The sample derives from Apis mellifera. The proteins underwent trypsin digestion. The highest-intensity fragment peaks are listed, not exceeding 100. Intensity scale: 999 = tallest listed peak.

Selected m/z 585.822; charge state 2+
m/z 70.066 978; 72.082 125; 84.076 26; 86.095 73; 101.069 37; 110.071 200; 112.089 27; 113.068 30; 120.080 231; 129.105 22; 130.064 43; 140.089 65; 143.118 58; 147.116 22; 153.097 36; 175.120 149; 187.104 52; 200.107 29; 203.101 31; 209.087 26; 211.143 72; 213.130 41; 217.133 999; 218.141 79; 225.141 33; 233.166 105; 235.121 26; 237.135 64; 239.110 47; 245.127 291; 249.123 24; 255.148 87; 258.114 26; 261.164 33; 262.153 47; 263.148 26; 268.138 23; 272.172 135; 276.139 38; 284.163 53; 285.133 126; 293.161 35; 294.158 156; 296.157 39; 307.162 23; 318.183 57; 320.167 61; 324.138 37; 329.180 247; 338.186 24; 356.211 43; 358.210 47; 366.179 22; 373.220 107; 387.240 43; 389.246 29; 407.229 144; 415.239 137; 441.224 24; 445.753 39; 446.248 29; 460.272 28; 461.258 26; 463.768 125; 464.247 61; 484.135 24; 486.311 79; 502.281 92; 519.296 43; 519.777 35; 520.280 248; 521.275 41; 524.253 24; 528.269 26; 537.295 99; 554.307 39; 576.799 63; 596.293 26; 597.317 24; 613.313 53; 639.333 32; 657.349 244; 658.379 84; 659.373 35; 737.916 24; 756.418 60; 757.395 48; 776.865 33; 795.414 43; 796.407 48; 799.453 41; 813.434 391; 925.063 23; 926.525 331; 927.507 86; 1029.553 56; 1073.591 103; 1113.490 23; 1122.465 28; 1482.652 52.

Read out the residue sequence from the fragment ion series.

Precursor m/z 585.822, charge 2+, neutral mass 1169.629 Da.

y series, read from the C-terminus, beginning at water plus a proton (19.018):
y1 175.120: +156.102 = R
y2 272.172: +97.052 = P
y3 373.220: +101.048 = T
y4 520.280: +147.060 = F
y5 657.349: +137.069 = H
y6 756.418: +99.069 = V
y7 813.434: +57.016 = G
y8 926.525: +113.091 = L/I
y9 1073.591: +147.066 = F
Mass difference, last y ion to MH+: 97.05 = P

Here is the b series, read from the N-terminus and starting from a proton (1.007):
b2 245.127: +244.120 = tentatively F + P, or L/I + M, order unknown
b3 358.210: +113.083 = L/I
b4 415.239: +57.029 = G

The matched peptide is PFLGVHFTPR, calculated mass 1169.635 Da. These steps cannot tell L from I.

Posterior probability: 99%
Explained peaks:
70.066  imm. P
72.082  imm. V
86.095  imm. L/I
110.071  imm. H
112.089  imm. R-NH3
120.080  imm. F
175.120  y1
217.133  a2
218.141  a2 isotope
233.166  internal FL-CO
237.135  internal VH
245.127  b2
249.123  internal FT
255.148  y2-NH3
261.164  internal FL
272.172  y2
285.133  internal HF
294.158  internal GVH
318.183  internal FLG
320.167  y5-H2O^2+
329.180  y5^2+
358.210  b3
373.220  y3
387.240  a4
407.229  y7^2+
415.239  b4
441.224  b8-H2O^2+
463.768  y8^2+
502.281  y4-H2O
520.280  y4
521.275  y4 isotope
537.295  y9^2+
639.333  y5-H2O
657.349  y5
756.418  y6
795.414  y7-H2O
796.407  y7-NH3
813.434  y7
926.525  y8
1073.591  y9